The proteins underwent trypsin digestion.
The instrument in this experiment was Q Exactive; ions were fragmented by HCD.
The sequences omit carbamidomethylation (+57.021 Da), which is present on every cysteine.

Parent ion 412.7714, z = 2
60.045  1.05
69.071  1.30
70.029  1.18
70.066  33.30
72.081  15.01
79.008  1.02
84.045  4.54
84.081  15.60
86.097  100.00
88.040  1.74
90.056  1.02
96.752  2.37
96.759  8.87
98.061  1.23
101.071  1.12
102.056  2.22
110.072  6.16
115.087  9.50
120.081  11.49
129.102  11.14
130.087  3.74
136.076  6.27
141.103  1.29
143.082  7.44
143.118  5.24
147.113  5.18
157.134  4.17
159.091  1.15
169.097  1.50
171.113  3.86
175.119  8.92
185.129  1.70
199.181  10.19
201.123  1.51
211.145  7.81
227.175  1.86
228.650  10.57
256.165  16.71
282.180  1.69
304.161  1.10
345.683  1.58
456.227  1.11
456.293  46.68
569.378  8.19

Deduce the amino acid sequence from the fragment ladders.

The 2+ precursor ion, m/z 412.7714, has neutral mass 823.528 Da.

Beginning at water plus a proton (19.018), read the y ions from the C-terminus:
y1 175.119: +156.101 = R
y? 456.293: +281.174 = an open gap
y? 569.378: +113.085 = L/I
Remainder from the last y ion to MH+: 255.16 = a mass that would fit R + V

b ions, from the N-terminus, starting at a proton (1.007):
b2 143.082: +142.075 = maybe A + A
b3 256.165: +113.083 = L/I

Combined: [142.075 Da]LL[281.174 Da]R. These steps give only the mass of each gap. Read L as L or I.

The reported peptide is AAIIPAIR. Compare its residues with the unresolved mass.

Gap 142.075 -> AA (142.074)
Gap 281.174 -> PAI (281.174)
The peptide's calculated mass is 823.528 Da.

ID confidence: 85%
Peaks accounted for:
Imm-L/I 86.10
y4 456.29
Imm-P 70.07
b3 256.17
y4++ 228.65
internal II-CO 199.18
a2 115.09
y1 175.12
y5 569.38
internal IP 211.15
b2 143.08
internal AI-CO 157.13
internal II 227.18
internal AI 185.13
internal IPA 282.18
internal PA 169.10
internal PA-CO 141.10